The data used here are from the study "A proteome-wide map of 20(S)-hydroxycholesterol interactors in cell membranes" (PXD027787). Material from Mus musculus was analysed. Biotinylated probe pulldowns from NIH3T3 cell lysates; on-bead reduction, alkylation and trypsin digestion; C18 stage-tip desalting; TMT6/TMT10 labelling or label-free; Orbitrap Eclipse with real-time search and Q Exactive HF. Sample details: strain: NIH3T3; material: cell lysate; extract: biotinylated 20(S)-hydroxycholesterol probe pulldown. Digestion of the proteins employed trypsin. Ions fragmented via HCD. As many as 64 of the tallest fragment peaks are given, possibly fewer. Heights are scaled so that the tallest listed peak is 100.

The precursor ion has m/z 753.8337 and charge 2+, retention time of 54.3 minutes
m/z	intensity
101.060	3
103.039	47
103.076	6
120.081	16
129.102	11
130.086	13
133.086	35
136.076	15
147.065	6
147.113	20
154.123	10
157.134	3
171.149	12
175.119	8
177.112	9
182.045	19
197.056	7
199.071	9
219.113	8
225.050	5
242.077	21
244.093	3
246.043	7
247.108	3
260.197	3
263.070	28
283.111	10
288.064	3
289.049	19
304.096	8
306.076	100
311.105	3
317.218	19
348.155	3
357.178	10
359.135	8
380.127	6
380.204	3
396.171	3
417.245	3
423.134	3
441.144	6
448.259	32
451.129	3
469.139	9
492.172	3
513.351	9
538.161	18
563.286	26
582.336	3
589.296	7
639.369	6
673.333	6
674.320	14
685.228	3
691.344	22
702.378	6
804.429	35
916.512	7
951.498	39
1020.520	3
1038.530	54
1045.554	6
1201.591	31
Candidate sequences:
1. (+43.01)-DM(+15.99)YSFLQDMGLK | moderate
Neutral mass: 1505.653 Da
Fragment matches: b2+ 306.076; y9+ 1038.530; y8+ 951.498; y7+ 804.429; y4+ 448.259; y10+ 1201.591; y5+ 563.286; y6+ 691.344; b2-CH4SO+ 242.077; y1+ 147.113; y3+ 317.218; b4-H2O+ 538.161; imm F 120.081; imm Y 136.076; y6-NH3+ 674.320; y1-NH3+ 130.086; y1-H2O+ 129.102; internal LQD 357.178; internal M(+15.99)Y-CO 283.111; b3+ 469.139; internal DMG 304.096; y6-H2O+ 673.333; a3+ 441.144; b5-H2O+ 685.228; internal QD 244.093; internal M(+15.99)Y 311.105; b4-CH4SO+ 492.172; y9-H2O+ 1020.520; b3-H2O+ 451.129; y2+ 260.197; b2-H2O+ 288.064